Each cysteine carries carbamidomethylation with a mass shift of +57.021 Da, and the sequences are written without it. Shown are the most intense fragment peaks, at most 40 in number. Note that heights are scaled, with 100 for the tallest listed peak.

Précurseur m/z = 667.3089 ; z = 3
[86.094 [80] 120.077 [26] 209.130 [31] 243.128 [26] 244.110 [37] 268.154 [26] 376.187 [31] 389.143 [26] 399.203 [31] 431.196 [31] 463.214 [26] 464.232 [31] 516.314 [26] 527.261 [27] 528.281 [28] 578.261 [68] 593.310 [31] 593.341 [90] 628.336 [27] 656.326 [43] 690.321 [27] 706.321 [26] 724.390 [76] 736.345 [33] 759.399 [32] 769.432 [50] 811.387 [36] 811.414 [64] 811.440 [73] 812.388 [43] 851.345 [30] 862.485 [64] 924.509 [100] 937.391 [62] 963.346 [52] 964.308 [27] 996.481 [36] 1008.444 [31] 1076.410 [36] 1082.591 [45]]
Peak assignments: 593.341 is y5, 724.390 is y6, 811.414 is y7, 924.509 is y8, 389.143 is b3, 963.346 is b8, 1076.410 is b9, 86.094 is imm. L/I
Assignment: CDLSNEEDILSMFSAIR
Estimated probability: 90%
Alternative assignments: nothing close
Molecular formula: C83H134N22O31S2; Calculated mass: 1998.9027 Da; Precursor error: +1.1 ppm; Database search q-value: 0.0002; Measured neutral mass: 1998.905 Da; Order taken from the database: C1-L3, S4-D8, F13-R17

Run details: Species: Homo sapiens. Sample details: material: induced pluripotent stem cells; strain: 32R1-P32. The peptides come from proteins digested with trypsin. Source instrument: TripleTOF 5600.